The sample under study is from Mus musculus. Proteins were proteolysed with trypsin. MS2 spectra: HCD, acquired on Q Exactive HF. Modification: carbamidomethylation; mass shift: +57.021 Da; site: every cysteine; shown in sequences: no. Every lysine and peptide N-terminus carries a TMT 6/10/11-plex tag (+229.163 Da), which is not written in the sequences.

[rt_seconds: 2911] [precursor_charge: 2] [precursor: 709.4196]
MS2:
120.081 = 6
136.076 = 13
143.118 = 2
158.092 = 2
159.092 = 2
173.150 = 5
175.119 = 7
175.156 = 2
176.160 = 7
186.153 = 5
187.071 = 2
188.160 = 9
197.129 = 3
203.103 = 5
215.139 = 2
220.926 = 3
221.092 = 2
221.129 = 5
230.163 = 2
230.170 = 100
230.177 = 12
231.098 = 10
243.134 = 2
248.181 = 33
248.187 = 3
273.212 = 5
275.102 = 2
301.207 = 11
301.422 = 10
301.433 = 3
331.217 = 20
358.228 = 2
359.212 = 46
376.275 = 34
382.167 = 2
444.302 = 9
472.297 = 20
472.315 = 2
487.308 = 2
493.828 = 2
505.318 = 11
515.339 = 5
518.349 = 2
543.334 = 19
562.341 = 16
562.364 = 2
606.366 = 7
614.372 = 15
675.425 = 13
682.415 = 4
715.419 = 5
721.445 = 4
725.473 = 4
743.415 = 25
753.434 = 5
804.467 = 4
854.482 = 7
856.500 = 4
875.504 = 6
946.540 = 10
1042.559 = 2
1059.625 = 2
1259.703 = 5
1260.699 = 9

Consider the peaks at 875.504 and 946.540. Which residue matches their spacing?
With a residue mass of 71.037, alanine (A) matches the gap of 71.036.

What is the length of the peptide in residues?
The peptide is 9 residues long.

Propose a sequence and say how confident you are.
EIAAELGEK [confident, 99%]

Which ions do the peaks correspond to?
230.170 (cleaved tag), 359.212 (b1), 376.275 (y1), 743.415 (b5), 331.217 (a1), 472.297 (b2), 543.334 (b3), 562.341 (y3), 614.372 (b4), 675.425 (y4), 505.318 (y2), 946.540 (y7), 444.302 (a2), 875.504 (y6), 715.419 (a5), 515.339 (a3), 804.467 (y5), 856.500 (b6), 1059.625 (y8), 215.139 (internal EL-CO), 187.071 (internal GE), 1042.559 (b8), 243.134 (internal EL), 487.308 (y2-H2O)

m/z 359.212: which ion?
m/z: 359.212 | Ion: b1 | Description: the first residue (E), charge 1+

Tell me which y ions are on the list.
y1, y2, y3, y4, y5, y6, y7 and y8.

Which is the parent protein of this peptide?
Nucleolar protein 9 (Nop9, Q8BMC4), residues 579 to 587.